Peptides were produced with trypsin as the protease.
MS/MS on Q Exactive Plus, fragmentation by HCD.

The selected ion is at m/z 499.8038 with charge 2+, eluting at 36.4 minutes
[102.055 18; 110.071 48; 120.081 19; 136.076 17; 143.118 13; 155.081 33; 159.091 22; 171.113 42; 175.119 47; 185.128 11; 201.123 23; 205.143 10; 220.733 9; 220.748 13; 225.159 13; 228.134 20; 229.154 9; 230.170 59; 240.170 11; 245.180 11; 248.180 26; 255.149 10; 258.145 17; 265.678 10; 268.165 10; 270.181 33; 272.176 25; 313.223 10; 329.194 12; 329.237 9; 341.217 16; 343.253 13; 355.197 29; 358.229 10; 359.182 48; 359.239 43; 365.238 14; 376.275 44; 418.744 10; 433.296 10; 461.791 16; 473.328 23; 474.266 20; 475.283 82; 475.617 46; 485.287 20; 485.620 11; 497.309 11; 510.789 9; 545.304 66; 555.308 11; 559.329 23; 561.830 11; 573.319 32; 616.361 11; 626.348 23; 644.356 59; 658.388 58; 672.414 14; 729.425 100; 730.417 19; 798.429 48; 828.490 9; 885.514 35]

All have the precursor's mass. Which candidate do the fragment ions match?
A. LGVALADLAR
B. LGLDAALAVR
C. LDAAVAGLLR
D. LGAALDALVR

Best fit: A
Per candidate, the matched b and y ions number 11 for A, 4 for B, 2 for C and 4 for D.

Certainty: 99%
Peaks accounted for: a2 143.118; b2 171.113; y1 175.119; internal GVA 228.134; b3 270.181; a4 313.223; b4 341.217; y3 359.239; y4 474.266; y5 545.304; y6 658.388; y7 729.425; y8 828.490; y9 885.514